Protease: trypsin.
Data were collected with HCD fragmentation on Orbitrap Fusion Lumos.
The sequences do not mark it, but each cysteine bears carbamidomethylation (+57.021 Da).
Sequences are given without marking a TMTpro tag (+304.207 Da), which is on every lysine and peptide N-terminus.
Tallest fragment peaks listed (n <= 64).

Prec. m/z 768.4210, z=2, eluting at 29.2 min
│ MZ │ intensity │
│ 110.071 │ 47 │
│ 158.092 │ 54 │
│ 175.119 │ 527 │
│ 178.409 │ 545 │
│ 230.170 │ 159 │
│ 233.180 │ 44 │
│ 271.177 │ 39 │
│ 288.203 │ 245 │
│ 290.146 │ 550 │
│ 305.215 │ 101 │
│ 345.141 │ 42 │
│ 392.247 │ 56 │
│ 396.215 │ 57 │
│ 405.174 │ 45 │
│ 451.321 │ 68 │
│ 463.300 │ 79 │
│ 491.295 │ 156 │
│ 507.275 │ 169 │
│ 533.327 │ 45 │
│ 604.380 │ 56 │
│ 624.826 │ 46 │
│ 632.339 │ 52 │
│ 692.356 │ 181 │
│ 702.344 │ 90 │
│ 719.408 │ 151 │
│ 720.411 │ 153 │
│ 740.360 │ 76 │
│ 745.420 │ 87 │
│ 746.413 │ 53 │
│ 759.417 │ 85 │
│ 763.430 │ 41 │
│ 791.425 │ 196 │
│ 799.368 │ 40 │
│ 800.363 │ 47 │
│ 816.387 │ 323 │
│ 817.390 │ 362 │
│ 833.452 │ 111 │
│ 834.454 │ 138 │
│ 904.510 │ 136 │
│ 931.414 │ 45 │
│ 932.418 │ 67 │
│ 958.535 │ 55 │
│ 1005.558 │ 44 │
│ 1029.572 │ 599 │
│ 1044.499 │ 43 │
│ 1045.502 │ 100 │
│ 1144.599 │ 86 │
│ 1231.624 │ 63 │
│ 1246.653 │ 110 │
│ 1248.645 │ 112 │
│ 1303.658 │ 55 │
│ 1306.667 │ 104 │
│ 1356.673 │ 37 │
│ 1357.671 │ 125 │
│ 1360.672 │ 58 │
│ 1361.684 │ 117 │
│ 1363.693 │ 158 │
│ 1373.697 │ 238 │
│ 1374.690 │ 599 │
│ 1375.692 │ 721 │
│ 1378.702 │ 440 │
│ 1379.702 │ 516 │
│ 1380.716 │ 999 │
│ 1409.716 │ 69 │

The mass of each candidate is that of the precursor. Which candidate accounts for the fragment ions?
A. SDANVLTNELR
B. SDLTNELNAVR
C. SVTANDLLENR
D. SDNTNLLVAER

(A)

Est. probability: 99%
Annotated peaks: 175.119 [y1]; 288.203 [y2]; 632.339 [y5]; 745.420 [y6]; 958.535 [y8]; 1029.572 [y9]; 1144.599 [y10]; 392.247 [b1]; 507.275 [b2]; 692.356 [b4]; 791.425 [b5]; 904.510 [b6]; 1005.558 [b7]; 1248.645 [b9]; 158.092 [y1-NH3]; 271.177 [y2-NH3]; 1231.624 [b9-NH3]; 763.430 [a5]; 759.417 [prec-H2O++]; 345.141 [TNE internal]; 305.215 [intact tag]